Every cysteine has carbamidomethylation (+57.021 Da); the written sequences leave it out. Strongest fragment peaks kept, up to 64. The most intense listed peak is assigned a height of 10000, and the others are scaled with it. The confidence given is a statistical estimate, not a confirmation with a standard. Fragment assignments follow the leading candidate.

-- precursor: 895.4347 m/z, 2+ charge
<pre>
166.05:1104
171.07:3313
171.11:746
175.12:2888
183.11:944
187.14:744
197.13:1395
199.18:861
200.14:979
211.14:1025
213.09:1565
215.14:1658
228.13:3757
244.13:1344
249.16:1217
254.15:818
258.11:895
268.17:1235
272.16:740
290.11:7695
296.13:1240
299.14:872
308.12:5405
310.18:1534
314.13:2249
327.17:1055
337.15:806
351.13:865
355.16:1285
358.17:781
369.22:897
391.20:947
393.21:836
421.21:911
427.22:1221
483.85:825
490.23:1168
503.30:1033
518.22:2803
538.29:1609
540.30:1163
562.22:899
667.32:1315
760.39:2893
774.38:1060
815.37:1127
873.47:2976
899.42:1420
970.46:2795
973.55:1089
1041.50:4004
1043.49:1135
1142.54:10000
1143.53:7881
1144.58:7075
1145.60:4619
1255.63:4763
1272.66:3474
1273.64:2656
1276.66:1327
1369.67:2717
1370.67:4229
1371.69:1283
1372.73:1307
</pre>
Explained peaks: 310.18 -> y2 | 538.29 -> y4 | 667.32 -> y5 | 899.42 -> y7 | 970.46 -> y8 | 1041.50 -> y9 | 1142.54 -> y10 | 1255.63 -> y11 | 1369.67 -> y12 | 308.12 -> b3 | 421.21 -> b4 | 290.11 -> b3-H2O | 518.22 -> b5-NH3 | 393.21 -> a4 | 244.13 -> internal TAA | 391.20 -> internal YLN | 1370.67 -> y12 M+1
Sequence: GSYLNITAATMEEVYK
Confidence: 99%
Lower-ranked matches: none close
Modified residues: none
Theoretical neutral mass: 1788.8604 Da
Precursor mass error: -3.1 ppm
Intensity explained: 40%
Bond coverage: 10 of 15
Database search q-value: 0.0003
Source protein: Ribulose bisphosphate carboxylase large chain (rbcL, A0T0N6)

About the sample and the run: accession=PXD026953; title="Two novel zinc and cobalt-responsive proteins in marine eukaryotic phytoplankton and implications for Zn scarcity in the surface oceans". The study asks how marine diatoms respond at the proteome level to scarce zinc and cobalt, and identifies two Zn/Co responsive proteins (ZCRP-A and ZCRP-B). In this dataset, Thalassiosira pseudonana cultures grown with added zinc (no cobalt) or with a range of added cobalt (no zinc) were analysed by label-free global proteomics. The sample: organism: Thalassiosira pseudonana; strain: CCMP1335; material: whole cells; treatment: cobalt added (no zinc); time: log phase; medium: EDTA-buffered trace metal seawater medium. Protease for the digest: trypsin. Measurements were performed with Q Exactive as the instrument.